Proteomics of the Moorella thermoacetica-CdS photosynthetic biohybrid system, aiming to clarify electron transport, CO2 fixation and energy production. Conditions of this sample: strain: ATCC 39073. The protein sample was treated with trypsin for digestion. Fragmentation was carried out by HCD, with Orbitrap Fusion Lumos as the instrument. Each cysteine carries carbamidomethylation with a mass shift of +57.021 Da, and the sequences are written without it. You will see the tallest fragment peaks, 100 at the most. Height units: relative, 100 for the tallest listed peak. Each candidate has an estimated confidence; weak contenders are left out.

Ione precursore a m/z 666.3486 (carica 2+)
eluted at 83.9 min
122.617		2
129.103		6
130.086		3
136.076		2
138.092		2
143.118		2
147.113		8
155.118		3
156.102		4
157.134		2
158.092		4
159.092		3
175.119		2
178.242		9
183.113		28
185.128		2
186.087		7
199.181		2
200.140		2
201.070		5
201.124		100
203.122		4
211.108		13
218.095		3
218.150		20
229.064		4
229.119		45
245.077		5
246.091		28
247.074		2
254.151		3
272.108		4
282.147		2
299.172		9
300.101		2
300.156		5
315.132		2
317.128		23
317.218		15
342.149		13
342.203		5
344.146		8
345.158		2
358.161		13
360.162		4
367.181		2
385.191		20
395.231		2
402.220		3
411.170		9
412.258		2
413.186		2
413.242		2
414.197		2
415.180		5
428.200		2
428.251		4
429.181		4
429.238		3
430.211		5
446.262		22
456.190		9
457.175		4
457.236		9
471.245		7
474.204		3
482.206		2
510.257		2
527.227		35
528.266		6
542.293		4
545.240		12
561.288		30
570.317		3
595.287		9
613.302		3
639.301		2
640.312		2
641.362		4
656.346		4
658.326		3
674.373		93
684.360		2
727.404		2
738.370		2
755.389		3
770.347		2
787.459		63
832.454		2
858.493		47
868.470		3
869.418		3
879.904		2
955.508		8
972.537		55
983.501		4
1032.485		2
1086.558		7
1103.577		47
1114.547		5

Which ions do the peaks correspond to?
- y1 +K, 147.113
- y2 +A, 218.150
- y3 +V, 317.218
- y4 +E, 446.262
- y5 +D, 561.288
- y6 +L, 674.373
- y7 +I, 787.459
- y8 +A, 858.493
- y9 +N, 972.537
- y10 +M, 1103.577
- b2 +EV, 229.119
- b3 +M, 360.162
- b4 +N, 474.204
- b5 +A, 545.240
- b6 +I, 658.326
- b10, 1114.547
- y1-H2O, 129.103
- y1-NH3, 130.086
- y2-H2O, 200.140
- y4-H2O, 428.251
- y4-NH3, 429.238
- y9-NH3, 955.508
- y10-NH3, 1086.558
- b2-H2O, 211.108
- b3-H2O, 342.149
- b4-H2O, 456.190
- b4-NH3, 457.175
- b5-H2O, 527.227
- b6-H2O, 640.312
- a2, 201.124
- int. AI-CO, 157.134
- int. NA-CO, 158.092
- int. AI, 185.128
- int. NA, 186.087
- int. MN-CO, 218.095
- int. DE, 245.077
- int. MN, 246.091
- int. EVA-H2O, 282.147
- int. NAI, 299.172
- int. EVA, 300.156
- int. MNA, 317.128
- int. ILD, 342.203
- int. DEV, 344.146
- int. VMN, 345.158
- int. LDE, 358.161
- int. NAIL, 412.258
- int. AILD, 413.242
- int. DEVA, 415.180
- int. MNAI, 430.211
- int. ILDE, 471.245

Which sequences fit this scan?
EVMNAILDEVAK
Est. probability: 99%

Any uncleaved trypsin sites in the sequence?
The peptide contains none.